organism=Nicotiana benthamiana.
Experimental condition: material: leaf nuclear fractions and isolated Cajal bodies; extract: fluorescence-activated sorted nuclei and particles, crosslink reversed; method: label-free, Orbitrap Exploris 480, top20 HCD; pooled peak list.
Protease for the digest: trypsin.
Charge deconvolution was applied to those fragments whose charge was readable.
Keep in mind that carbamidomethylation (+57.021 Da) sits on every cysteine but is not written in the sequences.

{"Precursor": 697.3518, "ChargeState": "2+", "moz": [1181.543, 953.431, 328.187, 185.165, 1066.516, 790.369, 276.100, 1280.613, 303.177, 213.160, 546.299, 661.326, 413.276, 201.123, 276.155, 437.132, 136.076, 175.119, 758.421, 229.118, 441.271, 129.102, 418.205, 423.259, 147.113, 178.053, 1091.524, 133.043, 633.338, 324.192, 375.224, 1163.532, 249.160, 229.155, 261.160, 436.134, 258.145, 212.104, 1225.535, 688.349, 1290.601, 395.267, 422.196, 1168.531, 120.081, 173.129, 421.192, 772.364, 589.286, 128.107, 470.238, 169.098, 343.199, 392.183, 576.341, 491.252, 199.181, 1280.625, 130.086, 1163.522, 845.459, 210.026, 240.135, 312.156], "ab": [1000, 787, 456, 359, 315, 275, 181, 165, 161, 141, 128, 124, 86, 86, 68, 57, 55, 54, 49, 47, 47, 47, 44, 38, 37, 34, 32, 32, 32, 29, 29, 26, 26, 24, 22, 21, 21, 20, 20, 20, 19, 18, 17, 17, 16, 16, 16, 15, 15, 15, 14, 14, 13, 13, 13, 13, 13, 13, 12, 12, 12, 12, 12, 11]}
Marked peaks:
immonium Y	136.076
y1	175.119
a2	185.165
int(DI-CO)	201.123
b2	213.160
int(DI)	229.118
y3	303.177
b3	328.187
int(DIY)	392.183
a4	413.276
y4	418.205
b4-H2O	423.259
b4	441.271
int(VDIY)	491.252
y5	546.299
y6	661.326
precursor-H2O²⁺	688.349
y7-H2O	772.364
y7	790.369
y8	953.431
y9	1066.516
b9	1091.524
y10-H2O	1163.532
y10	1181.543
y11	1280.613
Ranked matches:
1) LVDIYEDKDGAR, 99%
Elemental formula: C60H96N16O22 | Monoisotopic mass: 1392.6885 Da | Mass error: +0.4 ppm | Cleavages seen: 10 of 11 | Measured neutral mass: 1392.689 Da